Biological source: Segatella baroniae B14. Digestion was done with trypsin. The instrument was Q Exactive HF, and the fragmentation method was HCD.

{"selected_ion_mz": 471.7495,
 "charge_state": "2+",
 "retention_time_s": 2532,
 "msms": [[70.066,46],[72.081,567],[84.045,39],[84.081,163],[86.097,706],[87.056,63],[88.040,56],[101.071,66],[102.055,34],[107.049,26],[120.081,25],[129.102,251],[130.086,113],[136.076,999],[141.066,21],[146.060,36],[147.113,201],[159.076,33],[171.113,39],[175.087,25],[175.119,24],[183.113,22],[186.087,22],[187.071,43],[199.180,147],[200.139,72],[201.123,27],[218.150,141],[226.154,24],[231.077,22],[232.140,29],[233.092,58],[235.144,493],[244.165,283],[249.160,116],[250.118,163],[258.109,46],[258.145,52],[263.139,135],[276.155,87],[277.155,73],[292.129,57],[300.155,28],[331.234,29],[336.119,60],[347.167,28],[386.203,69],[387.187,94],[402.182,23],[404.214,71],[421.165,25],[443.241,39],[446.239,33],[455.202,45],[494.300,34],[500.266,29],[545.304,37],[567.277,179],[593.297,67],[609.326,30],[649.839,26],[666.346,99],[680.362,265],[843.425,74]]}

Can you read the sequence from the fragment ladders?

Given a precursor m/z of 471.7495 and a charge of 2+, the neutral mass equals 941.484 Da.

Reading the y ions from the C-terminus, with water plus a proton (19.018) as the start:
y1 147.113: +128.095 = K
y2 276.155: +129.042 = E
y3 404.214: +128.059 = Q
y4 567.277: +163.063 = Y
y5 680.362: +113.085 = L/I
y6 843.425: +163.063 = Y
Last y -> MH+ (whole peptide): 99.07 = V

The spectrum is assigned to VYLYQEK, calculated mass 941.486 Da. The ladders do not distinguish L from I.

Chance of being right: 99%
Peak identities:
- 72.081: imm(V)
- 84.045: imm(E-H2O)
- 84.081: imm(K-NH3)
- 86.097: imm(L/I)
- 101.071: imm(Q)
- 102.055: imm(E)
- 129.102: y1-H2O+
- 130.086: y1-NH3+
- 136.076: imm(Y)
- 147.113: y1+
- 235.144: a2+
- 249.160: int. YL-CO
- 258.109: int. QE
- 258.145: y2-H2O+
- 263.139: b2+
- 276.155: y2+
- 277.155: int. YL
- 292.129: int. YQ
- 386.203: y3-H2O+
- 387.187: y3-NH3+
- 404.214: y3+
- 567.277: y4+
- 680.362: y5+
- 843.425: y6+
Another precursor seems to contribute: NYGDYIAK, 2+, precursor 472.23. Ions: y2+ 218.150, y3+ 331.234, y4+ 494.300, y5+ 609.326, y6+ 666.346